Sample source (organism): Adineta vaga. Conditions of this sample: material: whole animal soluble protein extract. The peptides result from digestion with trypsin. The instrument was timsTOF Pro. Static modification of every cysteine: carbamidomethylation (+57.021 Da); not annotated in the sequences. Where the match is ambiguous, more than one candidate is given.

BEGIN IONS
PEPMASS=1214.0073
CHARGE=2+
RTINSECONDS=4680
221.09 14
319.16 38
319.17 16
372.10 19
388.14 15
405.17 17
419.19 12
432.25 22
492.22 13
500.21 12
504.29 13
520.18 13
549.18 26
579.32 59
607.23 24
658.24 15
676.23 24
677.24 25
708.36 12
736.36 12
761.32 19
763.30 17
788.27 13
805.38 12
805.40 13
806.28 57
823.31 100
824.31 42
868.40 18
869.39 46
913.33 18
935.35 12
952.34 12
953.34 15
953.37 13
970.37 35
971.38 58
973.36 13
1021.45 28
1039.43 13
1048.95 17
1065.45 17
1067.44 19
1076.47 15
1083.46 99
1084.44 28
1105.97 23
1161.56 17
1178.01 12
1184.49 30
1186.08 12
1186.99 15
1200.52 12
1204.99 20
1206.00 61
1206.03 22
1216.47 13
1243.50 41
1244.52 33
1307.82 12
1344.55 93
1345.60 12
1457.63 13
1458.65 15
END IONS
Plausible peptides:
#1 DTNGCQFFITCTNCEFLDGK 0.99
Elemental formula: C102H151N27O36S3
Mass error: +1.0 ppm
Intensity explained: 47%
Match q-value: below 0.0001
Precursor neutral mass: 2426.000 Da
Peak assignments: y3 +DGK 319.16 | y4 +L 432.25 | y5 +F 579.32 | y6 +E 708.36 | y7 +C 868.40 | y10 +CTN 1243.50 | y12 +IT 1457.63 | y17++ 1048.95 | y18++ +N 1105.97 | b6 676.23 | b7 +F 823.31 | b8 +F 970.37 | b9 +I 1083.46 | b10 +T 1184.49 | b11 +C 1344.55 | b6-H2O 658.24 | b7-NH3 806.28 | b8-H2O 952.34 | b8-NH3 953.34 | b9-H2O 1065.45 | parent-H2O++ 1204.99